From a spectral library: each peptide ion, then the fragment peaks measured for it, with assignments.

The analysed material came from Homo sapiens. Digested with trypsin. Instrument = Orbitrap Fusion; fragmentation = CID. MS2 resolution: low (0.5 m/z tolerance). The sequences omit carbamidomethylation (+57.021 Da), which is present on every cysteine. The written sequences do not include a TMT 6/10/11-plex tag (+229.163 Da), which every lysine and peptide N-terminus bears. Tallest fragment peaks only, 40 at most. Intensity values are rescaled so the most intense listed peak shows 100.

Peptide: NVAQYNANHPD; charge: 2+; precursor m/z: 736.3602
(1241.45 | 18) "b9"
(1105.28 | 7) "b8 iso1"
(1104.21 | 43) "b8"
(1029.16 | 7) "y9"
(990.23 | 11) "b7"
(919.30 | 12) "b6"
(805.12 | 7) "b5"
(727.56 | 89) "precursor-H2O 2+"
(725.42 | 7)
(724.43 | 8)
(721.26 | 8)
(720.26 | 8)
(719.49 | 8)
(718.43 | 79)
(715.10 | 8)
(714.15 | 10)
(713.24 | 7)
(709.55 | 9)
(708.43 | 15)
(704.47 | 17)
(703.59 | 6)
(700.47 | 17)
(695.11 | 8)
(692.39 | 6)
(690.94 | 7)
(689.98 | 6)
(683.27 | 15)
(672.95 | 7)
(672.22 | 16)
(670.47 | 5)
(669.76 | 7) "b10 2+"
(656.44 | 7)
(642.48 | 13) "b4"
(622.23 | 6)
(621.22 | 100) "b9 2+"
(612.35 | 11) "b9-H2O 2+"
(607.59 | 37)
(598.97 | 50)
(344.27 | 9) "b1"
(231.18 | 7) "y2"
How sure: 0.99